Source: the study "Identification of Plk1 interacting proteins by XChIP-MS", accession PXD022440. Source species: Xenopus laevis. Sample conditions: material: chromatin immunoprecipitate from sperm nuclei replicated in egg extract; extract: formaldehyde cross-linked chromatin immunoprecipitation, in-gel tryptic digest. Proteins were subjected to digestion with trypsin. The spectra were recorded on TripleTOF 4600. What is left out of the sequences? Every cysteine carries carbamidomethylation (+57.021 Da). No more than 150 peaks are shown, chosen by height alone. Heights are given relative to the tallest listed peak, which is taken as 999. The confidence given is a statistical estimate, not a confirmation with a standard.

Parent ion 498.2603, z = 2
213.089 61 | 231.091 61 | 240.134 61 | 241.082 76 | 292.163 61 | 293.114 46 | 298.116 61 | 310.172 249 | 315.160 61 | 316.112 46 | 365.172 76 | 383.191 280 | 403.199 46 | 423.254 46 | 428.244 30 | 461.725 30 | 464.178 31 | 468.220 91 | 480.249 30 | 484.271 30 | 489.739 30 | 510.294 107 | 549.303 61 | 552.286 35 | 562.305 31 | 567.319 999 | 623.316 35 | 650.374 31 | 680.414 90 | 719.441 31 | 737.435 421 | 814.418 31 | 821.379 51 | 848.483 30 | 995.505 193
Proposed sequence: EEGIGSLYK, very strong
Modifications: none
Calculated monoisotopic mass: 994.4971 Da
Mass error: +9.0 ppm
Bonds covered: 5 of 8
Precursor neutral mass: 994.506 Da
Order taken from the database: E1-G3, Y8-K9
What each peak is:
- 567.319: y5
- 310.172: y2
- 995.505: prec
- 510.294: y4
- 241.082: b2-H2O
- 292.163: y2-H2O
- 549.303: y5-H2O
- 316.112: b3
- 423.254: y3
- 489.739: prec-NH3^2